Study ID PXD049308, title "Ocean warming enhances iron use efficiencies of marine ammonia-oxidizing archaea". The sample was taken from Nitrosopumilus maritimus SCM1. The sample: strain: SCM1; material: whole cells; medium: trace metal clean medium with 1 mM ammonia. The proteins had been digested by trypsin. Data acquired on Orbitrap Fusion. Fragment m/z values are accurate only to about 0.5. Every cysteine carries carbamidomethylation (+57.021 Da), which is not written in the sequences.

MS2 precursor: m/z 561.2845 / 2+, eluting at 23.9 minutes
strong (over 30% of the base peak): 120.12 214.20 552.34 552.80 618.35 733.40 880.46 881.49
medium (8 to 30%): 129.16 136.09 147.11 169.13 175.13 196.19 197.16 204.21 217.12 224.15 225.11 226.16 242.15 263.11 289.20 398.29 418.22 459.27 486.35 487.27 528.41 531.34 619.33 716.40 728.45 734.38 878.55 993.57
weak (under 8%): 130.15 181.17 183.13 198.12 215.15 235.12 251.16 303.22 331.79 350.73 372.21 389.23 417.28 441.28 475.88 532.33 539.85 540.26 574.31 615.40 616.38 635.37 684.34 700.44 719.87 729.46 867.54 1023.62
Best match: QLFDSLENR (firm, 99%)
Modified residues: none; Theoretical neutral mass: 1120.5513 Da; Mass error: +2.8 ppm; Share of listed intensity explained: 59%; Cleavages seen: 8 of 8; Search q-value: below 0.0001; Source protein: Histidine--tRNA ligase (Nmar_0236, A9A304); Protein positions: 243-251; Organism: Nitrosopumilus maritimus; Order not fixed by the main ion series: none
Explained peaks: 120.12 = imm F | 175.13 = y1 | 214.20 = a2 | 224.15 = b2-H2O | 242.15 = b2 | 289.20 = y2 | 372.21 = b3-NH3 | 389.23 = b3 | 418.22 = y3 | 486.35 = b4-H2O | 531.34 = y4 | 532.33 = y4 iso1 | 552.34 = precursor-H2O^2+ | 574.31 = b5-NH3 | 618.35 = y5 | 619.33 = y5 iso1 | 716.40 = y6-NH3 | 733.40 = y6 | 734.38 = y6 iso1 | 880.46 = y7 | 881.49 = y7 iso1 | 993.57 = y8